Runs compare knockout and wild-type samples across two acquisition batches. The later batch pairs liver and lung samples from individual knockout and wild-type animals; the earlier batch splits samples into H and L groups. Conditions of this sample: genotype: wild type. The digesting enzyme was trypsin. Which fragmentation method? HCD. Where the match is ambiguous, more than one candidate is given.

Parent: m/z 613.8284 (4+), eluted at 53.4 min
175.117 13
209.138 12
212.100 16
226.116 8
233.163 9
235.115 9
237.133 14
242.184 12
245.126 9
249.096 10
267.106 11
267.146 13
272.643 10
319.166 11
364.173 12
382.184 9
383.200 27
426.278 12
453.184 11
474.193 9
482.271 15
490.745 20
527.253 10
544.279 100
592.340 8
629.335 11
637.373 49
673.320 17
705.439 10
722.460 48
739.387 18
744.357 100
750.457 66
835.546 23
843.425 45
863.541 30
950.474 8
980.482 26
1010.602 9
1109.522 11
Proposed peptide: [+57.0215]-VLRPGGLLFFWEHVAEPQGSR
Posterior probability: 70%
Other candidates: anything else, 30%
Precursor neutral mass: 2451.284 Da
Ion assignments: {"y1": 175.117, "int HV-CO": 209.138, "int PGG": 212.100, "int PQ": 226.116, "int HV": 237.133, "a2": 242.184, "int EH-H2O": 249.096, "int EH": 267.106, "y5++": 272.643, "y3": 319.166, "y7-NH3++": 364.173, "b3": 426.278, "int WEH": 453.184, "y9++": 490.745, "y5-NH3": 527.253, "y5": 544.279, "b6": 637.373, "y6": 673.320, "a7": 722.460, "y7": 744.357, "b7": 750.457, "a8": 835.546, "y8": 843.425, "b8": 863.541, "y9": 980.482, "b9": 1010.602, "y10": 1109.522}